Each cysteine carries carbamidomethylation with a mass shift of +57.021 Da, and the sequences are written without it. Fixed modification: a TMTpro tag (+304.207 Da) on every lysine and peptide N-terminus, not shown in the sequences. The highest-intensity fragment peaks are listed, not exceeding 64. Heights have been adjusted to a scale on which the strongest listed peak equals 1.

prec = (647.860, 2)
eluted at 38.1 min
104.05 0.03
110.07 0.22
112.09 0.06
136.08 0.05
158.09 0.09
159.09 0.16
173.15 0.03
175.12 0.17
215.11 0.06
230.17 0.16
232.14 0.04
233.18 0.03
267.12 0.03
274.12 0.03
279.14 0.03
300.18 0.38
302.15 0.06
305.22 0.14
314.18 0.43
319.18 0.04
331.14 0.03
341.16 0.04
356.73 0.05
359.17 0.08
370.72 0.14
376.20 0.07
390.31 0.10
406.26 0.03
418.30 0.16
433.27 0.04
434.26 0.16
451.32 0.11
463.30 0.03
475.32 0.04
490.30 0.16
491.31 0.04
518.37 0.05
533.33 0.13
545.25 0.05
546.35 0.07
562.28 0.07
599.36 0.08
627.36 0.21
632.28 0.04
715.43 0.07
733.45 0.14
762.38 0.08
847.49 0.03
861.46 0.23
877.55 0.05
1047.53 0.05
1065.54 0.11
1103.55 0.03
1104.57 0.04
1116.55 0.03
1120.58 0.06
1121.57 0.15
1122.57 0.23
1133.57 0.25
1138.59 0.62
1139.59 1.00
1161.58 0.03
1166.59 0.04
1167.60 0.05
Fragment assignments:
m/z 112.09: R-17 immonium
m/z 158.09: y1-17
m/z 159.09: W immonium
m/z 175.12: y1
m/z 215.11: y2-17
m/z 232.14: y2
m/z 302.15: y3-17
m/z 305.22: tag ion
m/z 319.18: y3
m/z 331.14: int. SWG
m/z 359.17: y4-17
m/z 376.20: y4
m/z 406.26: a1
m/z 434.26: b1
m/z 533.33: b2
m/z 545.25: y5-17
m/z 562.28: y5
m/z 632.28: y6-17
m/z 715.43: b4-18
m/z 733.45: b4
m/z 762.38: y7
m/z 861.46: y8
Best hit: EVLSWGSGR, 99%
Mods: only the fixed ones
Explained intensity: 27%
Cleavages seen: 7 of 8
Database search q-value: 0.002
Protein's organism: Mus musculus
Observed mass: 1293.705 Da

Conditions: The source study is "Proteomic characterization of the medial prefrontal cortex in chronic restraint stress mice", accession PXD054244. The material is from Mus musculus. Enzymatic digestion was performed using trypsin. Measurements were performed with Orbitrap Fusion Lumos as the instrument.